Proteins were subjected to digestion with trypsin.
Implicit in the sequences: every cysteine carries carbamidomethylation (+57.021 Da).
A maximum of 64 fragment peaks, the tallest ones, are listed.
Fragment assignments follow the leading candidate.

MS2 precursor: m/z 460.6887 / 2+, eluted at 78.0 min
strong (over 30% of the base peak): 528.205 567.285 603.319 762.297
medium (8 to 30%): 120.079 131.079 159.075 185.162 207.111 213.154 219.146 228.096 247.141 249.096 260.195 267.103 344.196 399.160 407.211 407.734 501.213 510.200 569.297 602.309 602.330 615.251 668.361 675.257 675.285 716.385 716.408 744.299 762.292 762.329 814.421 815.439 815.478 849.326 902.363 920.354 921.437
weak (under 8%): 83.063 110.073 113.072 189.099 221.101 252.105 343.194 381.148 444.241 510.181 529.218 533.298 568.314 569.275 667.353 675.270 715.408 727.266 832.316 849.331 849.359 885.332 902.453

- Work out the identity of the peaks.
  - Imm-H, 110.073
- Imm-F, 120.079
- a(2), 131.079
- b(2), 159.075
- b(3)-H2O, 228.096
- y(3)-H2O, 381.148
- y(3), 399.160
- y(4), 528.205
- y(5), 675.270
- y(6)-H2O, 744.299
- y(6), 762.297
- y(7)-NH3, 832.316
- y(7), 849.331

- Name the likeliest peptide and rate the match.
  ASSFEHNE
How sure: near certain

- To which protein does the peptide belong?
  Putative nickel-responsive regulator (C2R92_05755, A0A2T6SRB2, Helicobacter pylori), residues 141 to 148; the same sequence is also encoded elsewhere (other genes: 4).

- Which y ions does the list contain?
  y3, y4, y5, y6 and y7.

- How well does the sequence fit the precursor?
  Expected m/z 460.6909; deviation -4.7 ppm.